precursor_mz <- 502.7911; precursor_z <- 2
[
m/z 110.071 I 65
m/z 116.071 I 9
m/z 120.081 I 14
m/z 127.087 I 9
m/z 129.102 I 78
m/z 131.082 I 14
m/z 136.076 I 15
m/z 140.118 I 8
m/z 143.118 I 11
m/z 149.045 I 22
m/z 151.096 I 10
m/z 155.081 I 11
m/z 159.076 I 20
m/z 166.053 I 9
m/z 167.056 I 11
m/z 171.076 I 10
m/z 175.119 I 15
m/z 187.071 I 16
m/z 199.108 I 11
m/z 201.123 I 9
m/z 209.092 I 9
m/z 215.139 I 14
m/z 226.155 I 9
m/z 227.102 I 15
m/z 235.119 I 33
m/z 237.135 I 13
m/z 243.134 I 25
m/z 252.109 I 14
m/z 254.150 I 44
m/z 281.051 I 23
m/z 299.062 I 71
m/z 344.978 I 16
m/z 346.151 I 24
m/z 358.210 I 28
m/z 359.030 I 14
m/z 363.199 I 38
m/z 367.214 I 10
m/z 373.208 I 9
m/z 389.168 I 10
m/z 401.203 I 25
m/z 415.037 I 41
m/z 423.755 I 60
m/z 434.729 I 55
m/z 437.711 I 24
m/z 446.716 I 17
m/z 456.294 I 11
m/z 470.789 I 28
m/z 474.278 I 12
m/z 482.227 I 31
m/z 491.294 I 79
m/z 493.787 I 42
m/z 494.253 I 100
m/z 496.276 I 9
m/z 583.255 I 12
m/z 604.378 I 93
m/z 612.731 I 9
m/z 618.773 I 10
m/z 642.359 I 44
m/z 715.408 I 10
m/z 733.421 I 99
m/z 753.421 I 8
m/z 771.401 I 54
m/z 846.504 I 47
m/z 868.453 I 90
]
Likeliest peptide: GTLEIKTSR
P(correct): 99%
Runners-up: n/a
Explained intensity: 36%; Bonds covered: 7 of 8; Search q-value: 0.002; Source protein: Protein transport protein Sec23A (SEC23A, Q15436); Position in protein: 404-412; Taxon: Homo sapiens; Observed mass: 1003.568 Da; Order not shown by the fragments: T7-S8
Fragment assignments:
- 131.082: a2
- 159.076: b2
- 175.119: y1
- 254.150: b3-H2O
- 358.210: y6-H2O 2+
- 363.199: y3
- 367.214: y6 2+
- 373.208: a4
- 401.203: b4
- 423.755: y7 2+
- 474.278: y8 2+
- 491.294: y4
- 493.787: prec-H2O 2+
- 496.276: b5-H2O
- 604.378: y5
- 715.408: y6-H2O
- 733.421: y6
- 846.504: y7
Another precursor seems to contribute: HPEGEAPRL [z=2] - b2 235.119, y4 456.294, y6 642.359, y7 771.401, y8 868.453

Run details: Organism(s): Homo sapiens. Recorded for this sample: extract: HLA-I bound peptides (immunoprecipitation). These are peptides measured without any protease digest. The instrument was Orbitrap Fusion Lumos, and the fragmentation method was HCD.